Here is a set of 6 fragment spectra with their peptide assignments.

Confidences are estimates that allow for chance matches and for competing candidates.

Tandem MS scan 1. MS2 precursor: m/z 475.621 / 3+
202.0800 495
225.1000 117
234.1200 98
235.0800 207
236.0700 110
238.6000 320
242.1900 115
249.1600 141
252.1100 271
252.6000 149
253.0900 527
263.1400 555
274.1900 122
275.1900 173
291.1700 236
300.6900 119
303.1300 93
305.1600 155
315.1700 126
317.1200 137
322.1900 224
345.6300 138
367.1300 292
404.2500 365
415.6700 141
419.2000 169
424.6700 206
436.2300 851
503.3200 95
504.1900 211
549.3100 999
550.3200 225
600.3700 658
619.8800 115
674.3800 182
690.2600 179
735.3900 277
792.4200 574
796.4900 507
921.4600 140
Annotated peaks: y3 at 291.1700, y6++ at 300.6900, y4 at 404.2500, y5 at 503.3200, y6 at 600.3700, y12++ at 619.8800, y8 at 796.4900
Suggested sequence: SVSNLKPVPVIGSK, fairly confident, 90%
Matched intensity: 19%; Bonds covered: 6 of 13

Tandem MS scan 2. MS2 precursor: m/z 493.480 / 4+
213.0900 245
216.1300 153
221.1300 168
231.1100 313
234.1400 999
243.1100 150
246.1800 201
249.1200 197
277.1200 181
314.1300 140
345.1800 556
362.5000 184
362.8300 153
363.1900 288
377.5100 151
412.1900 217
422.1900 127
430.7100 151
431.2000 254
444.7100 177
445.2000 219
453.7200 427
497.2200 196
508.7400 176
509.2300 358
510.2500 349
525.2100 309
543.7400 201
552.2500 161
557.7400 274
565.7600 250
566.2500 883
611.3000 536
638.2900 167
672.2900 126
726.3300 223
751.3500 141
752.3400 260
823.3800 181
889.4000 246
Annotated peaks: y2-H2O at 216.1300, internal-TF-H2O at 231.1100, internal-QN at 243.1100, internal-TF at 249.1200, y3-H2O at 345.1800, y3 at 363.1900, y7++ at 412.1900, b7-H2O++ at 444.7100, b7-NH3++ at 445.2000, b7++ at 453.7200, b8-H2O++ at 508.7400, b8-NH3++ at 509.2300, y4 at 510.2500, b4-NH3 at 525.2100, b9-H2O++ at 565.7600, b9-NH3++ at 566.2500, y5 at 611.3000, b5-NH3 at 638.2900, b11-NH3++ at 672.2900, y6 at 726.3300, b6-H2O at 751.3500, b6-NH3 at 752.3400, y7 at 823.3800, b7-NH3 at 889.4000
Suggested sequence: QFEHLNHQNPDTFESK, fairly confident, 90%
Matched intensity: 65%; Bonds covered: 6 of 15

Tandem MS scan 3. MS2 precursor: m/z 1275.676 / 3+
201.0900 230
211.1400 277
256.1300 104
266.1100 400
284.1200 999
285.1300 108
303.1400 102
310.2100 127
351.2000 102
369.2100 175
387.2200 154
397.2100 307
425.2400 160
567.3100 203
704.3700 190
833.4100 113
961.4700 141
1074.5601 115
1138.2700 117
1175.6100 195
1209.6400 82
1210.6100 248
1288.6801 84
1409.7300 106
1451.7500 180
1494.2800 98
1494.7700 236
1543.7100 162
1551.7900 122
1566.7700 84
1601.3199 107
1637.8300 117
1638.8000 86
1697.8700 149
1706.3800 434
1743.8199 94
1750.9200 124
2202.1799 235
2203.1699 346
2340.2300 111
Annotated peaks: b2 at 201.0900, b3-H2O at 284.1200, internal-PIV at 310.2100, y4-NH3 at 387.2200, b4-H2O at 397.2100, y5 at 567.3100, y6 at 704.3700, y7 at 833.4100, y8 at 961.4700, y9 at 1074.5601, y10 at 1175.6100, b12 at 1210.6100, y11 at 1288.6801, y12 at 1451.7500, y26++ at 1494.2800, y26++ isotope at 1494.7700, y13 at 1566.7700, y14 at 1637.8300, y15 at 1750.9200, y19 at 2202.1799, y19 isotope at 2203.1699
Suggested sequence: EATIPIVNGLSDLYHPIQILADYLTLQEHYGSLK, fairly confident, 90%
Matched intensity: 60%; Bonds covered: 15 of 33

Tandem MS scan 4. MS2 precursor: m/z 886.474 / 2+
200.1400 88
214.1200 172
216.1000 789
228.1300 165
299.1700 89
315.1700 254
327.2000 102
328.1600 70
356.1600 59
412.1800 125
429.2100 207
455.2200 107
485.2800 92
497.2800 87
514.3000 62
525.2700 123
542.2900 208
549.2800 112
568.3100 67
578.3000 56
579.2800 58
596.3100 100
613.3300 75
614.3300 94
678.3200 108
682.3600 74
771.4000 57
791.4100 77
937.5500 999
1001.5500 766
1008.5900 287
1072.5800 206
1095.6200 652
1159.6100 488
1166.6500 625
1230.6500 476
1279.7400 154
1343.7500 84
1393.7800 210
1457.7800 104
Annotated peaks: internal-NV at 214.1200, b2 at 216.1000, internal-NLA at 299.1700, b3 at 315.1700, internal-VNL at 327.2000, internal-NVN at 328.1600, b4-NH3 at 412.1800, b4 at 429.2100, y4-CH4SO at 485.2800, a5 at 514.3000, b5-NH3 at 525.2700, b5 at 542.2900, y4 at 549.2800, b6-NH3 at 596.3100, b6 at 613.3300, y5-CH4SO at 614.3300, y5 at 678.3200, b7-H2O at 682.3600, b8 at 771.4000, y6 at 791.4100, y8-CH4SO at 937.5500, y8 at 1001.5500, y9-CH4SO at 1008.5900, y9 at 1072.5800, y10-CH4SO at 1095.6200, y10 at 1159.6100, y11-CH4SO at 1166.6500, y11 at 1230.6500, y12-CH4SO at 1279.7400, y12 at 1343.7500, y13-CH4SO at 1393.7800, y13 at 1457.7800
Suggested sequence: TNVNLASAPLLEQVM(+15.99)R, confident, 99%
Matched intensity: 92%; Bonds covered: 10 of 15

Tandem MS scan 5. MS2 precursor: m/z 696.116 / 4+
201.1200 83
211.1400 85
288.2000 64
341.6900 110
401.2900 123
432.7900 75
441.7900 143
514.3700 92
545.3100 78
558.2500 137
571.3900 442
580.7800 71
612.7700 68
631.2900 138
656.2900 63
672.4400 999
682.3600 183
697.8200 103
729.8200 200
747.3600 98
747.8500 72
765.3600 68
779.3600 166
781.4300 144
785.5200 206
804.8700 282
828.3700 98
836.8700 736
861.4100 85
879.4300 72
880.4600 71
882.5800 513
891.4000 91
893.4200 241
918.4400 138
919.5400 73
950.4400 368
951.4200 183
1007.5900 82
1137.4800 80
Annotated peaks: y2 at 288.2000, y3 at 401.2900, y8-H2O++ at 432.7900, y8++ at 441.7900, y4 at 514.3700, b14+++ at 558.2500, y5 at 571.3900, b10++ at 612.7700, b11++ at 656.2900, y6 at 672.4400, b12++ at 729.8200, b13++ at 779.3600, y7 at 785.5200, b14-NH3++ at 828.3700, b14++ at 836.8700, y8 at 882.5800, b15++ at 893.4200, b16++ at 950.4400
Suggested sequence: GM(+15.99)RPNKEEHESFVDINPLTGIILR, confident, 99%
Matched intensity: 66%; Bonds covered: 13 of 23

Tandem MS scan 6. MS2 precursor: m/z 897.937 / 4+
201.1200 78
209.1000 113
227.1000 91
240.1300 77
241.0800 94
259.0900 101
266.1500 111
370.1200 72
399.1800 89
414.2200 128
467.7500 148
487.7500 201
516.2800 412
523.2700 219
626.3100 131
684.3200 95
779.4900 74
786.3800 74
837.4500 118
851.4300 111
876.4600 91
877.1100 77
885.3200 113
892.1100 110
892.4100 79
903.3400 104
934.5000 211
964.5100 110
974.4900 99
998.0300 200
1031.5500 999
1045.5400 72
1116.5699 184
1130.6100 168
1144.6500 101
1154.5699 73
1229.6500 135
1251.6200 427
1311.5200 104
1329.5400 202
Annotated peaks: b2-H2O at 241.0800, b2 at 259.0900, internal-PPA at 266.1500, b3-H2O at 370.1200, y8++ at 467.7500, y9++ at 516.2800, y7 at 837.4500, b7 at 903.3400, y8 at 934.5000, y19++ at 998.0300, y9 at 1031.5500, y22++ at 1130.6100, y10 at 1144.6500, b11-H2O at 1311.5200, b11 at 1329.5400
Suggested sequence: EEEEEKEPEAEPPAPPQASVEAALPPPVEHEVK, fairly confident, 90%
Matched intensity: 51%; Bonds covered: 8 of 32

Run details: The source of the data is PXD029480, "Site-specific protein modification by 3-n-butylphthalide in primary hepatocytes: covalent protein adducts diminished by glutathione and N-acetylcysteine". Material from Rattus norvegicus was analysed. The study compares the hepatotoxicity of 3-n-butylphthalide and its major metabolites in primary human and rat hepatocytes, and maps covalent protein adducts formed by the reactive metabolite 3-OH-NBP. It also tests whether glutathione or N-acetylcysteine reduces these adducts. The single deposited run appears to be a control sample from rat hepatocytes. Protease: trypsin. Run on Q Exactive HF-X.